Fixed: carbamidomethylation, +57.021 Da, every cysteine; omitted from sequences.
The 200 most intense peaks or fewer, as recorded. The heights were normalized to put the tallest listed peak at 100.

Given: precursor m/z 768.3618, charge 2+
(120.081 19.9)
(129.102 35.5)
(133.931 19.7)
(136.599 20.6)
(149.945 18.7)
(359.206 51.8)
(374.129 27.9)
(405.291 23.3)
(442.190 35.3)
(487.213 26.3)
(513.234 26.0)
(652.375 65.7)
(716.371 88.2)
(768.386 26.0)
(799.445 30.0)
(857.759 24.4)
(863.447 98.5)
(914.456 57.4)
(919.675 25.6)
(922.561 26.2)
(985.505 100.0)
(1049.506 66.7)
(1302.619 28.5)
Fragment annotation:
- Imm-F, 120.08
- y3, 359.21
- b4, 374.13
- b5, 487.21
- y6-CH4SO, 652.38
- y6, 716.37
- y7-CH4SO, 799.45
- y7, 863.45
- y9-CH4SO, 985.51
- y9, 1049.51
Top candidate: GSDNIADFPIM[+15.9949]PSR
Match probability: 0.90
Other candidates: none in contention
PTMs: oxidation on M11
Theoretical neutral mass: 1534.7086 Da
Intensity explained: 61%
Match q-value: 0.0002
Organism: Flavobacterium johnsoniae
Measured neutral mass: 1534.709 Da
Residues the ladder does not order: G1-N4, A6-D7, P9-M11, P12-R14

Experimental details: Taxonomy: Flavobacterium johnsoniae. Recorded for this sample: strain: CJ1827 (streptomycin-resistant derivative of ATCC 17061); material: cell lysate; medium: Casitone Yeast Extract (CYE); extract: anti-GFP co-immunoprecipitation after DSSO cross-linking. Enzyme used for proteolysis: trypsin. Measurements were performed with Q Exactive Plus as the instrument. Fragment m/z values are singly charged equivalents where a charge could be assigned, and as recorded otherwise.